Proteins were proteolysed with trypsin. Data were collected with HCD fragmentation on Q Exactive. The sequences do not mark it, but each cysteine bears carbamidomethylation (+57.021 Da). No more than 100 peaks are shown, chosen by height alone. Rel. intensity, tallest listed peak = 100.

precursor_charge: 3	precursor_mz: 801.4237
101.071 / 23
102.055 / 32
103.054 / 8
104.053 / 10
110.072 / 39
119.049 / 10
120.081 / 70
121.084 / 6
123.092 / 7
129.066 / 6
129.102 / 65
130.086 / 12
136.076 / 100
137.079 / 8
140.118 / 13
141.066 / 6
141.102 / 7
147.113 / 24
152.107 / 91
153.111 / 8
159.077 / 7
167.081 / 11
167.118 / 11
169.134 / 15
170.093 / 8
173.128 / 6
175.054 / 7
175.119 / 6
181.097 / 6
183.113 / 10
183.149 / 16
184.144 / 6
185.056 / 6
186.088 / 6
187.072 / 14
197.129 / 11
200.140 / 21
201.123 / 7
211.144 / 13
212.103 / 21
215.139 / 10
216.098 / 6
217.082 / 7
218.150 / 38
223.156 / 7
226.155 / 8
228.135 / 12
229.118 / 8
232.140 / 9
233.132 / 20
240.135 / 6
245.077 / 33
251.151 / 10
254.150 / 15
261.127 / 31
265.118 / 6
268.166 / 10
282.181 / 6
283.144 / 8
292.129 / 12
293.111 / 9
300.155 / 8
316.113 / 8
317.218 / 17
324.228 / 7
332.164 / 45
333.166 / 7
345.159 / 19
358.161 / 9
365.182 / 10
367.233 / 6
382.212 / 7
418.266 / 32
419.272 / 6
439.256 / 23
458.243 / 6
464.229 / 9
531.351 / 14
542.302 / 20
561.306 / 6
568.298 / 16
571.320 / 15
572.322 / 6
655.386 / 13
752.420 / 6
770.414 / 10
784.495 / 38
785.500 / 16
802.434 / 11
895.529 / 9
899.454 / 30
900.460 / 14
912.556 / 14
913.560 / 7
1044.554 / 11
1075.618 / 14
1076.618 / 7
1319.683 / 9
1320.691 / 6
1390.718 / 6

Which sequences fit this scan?
* M[+15.9949]IAPILDEIADEYQGK[+68.0262]LTVAK | firm, 99%

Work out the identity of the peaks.
147.113 y1, 218.150 y2, 317.218 y3, 418.266 y4, 531.351 y5, 784.495 y7, 912.556 y8, 1075.618 y9, 1319.683 y11, 1390.718 y12, 261.127 b2, 332.164 b3, 542.302 b5, 655.386 b6, 770.414 b7, 899.454 b8, 129.102 y1-H2O, 130.086 y1-NH3, 200.140 y2-H2O, 201.123 y2-NH3, 895.529 y8-NH3, 197.129 b2-CH4SO, 268.166 b3-CH4SO, 233.132 a2, 282.181 internal IAP, 300.155 internal IAD, 316.113 internal ADE, 324.228 internal PIL, 358.161 internal LDE, 367.233 internal GK[+68.0262]L, 382.212 internal QGK[+68.0262], 439.256 internal PILD, 568.298 internal PILDE, 101.071 Q immonium, 102.055 E immonium, 104.053 M immonium, 136.076 Y immonium, 137.079 Y immonium isotope, 333.166 b3 isotope, 419.272 y4 isotope, 785.500 y7 isotope, 900.460 b8 isotope, 913.560 y8 isotope, 1076.618 y9 isotope, 1320.691 y11 isotope

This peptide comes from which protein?
Thioredoxin 1 (trxA, P0AA27), residues 38 to 58.